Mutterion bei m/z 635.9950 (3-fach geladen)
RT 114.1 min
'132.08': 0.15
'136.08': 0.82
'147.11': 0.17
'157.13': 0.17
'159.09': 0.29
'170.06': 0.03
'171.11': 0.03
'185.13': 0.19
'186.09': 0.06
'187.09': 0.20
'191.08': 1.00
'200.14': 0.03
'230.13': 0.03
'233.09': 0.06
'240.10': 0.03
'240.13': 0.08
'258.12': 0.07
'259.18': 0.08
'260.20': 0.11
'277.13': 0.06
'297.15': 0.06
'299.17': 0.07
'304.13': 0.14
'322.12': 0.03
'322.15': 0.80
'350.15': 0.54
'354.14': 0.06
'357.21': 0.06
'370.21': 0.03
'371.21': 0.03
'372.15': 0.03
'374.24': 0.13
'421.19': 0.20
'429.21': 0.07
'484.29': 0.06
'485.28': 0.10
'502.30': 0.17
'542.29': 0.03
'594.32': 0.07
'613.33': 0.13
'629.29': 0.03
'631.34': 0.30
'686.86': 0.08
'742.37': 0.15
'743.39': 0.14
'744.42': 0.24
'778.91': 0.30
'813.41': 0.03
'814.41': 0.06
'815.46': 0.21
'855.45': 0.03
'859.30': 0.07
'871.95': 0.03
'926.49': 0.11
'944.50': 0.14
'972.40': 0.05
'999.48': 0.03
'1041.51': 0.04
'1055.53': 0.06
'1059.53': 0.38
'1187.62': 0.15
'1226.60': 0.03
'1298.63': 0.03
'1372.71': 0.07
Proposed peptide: YWALGQKDEALEQNIK, very strong, 99%
PTMs: none; Chemical formula: C86H132N22O27; Explained intensity: 72%; Bond coverage: 14 of 15; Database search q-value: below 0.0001; Residues whose order the peaks leave open: G5-Q6
Labelled peaks:
y1: 147.11
y2: 260.20
y3: 374.24
y4: 502.30
y5: 631.34
y6: 744.42
y7: 815.46
y8: 944.50
y9: 1059.53
y10: 1187.62
y10^2: 594.32
y12: 1372.71
y12^2: 686.86
y13^2: 743.39
y14^2: 778.91
y15^2: 871.95
b2: 350.15
b3: 421.19
y3-NH3: 357.21
y4-H2O: 484.29
y4-NH3: 485.28
y5-H2O: 613.33
y8-H2O: 926.49
y9-H2O: 1041.51
a2: 322.15
AL-CO internal: 157.13
LG internal: 171.11
AL internal: 185.13
GQ internal: 186.09
WA-CO internal: 230.13
WA internal: 258.12
LGQ internal: 299.17
EQN-H2O internal: 354.14
ALGQ internal: 370.21
WAL internal: 371.21
EQN internal: 372.15
GQKD internal: 429.21
immonium Y: 136.08
immonium W: 159.09

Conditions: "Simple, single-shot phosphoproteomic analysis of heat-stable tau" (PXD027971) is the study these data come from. Species in the dataset: Macaca mulatta and Rattus norvegicus. Sample conditions: material: dorsolateral prefrontal cortex; time: 25.3 years of age; age group: aged; extract: heat-stable fraction, total lysate (unenriched). The digesting enzyme was trypsin. The data come from Q Exactive.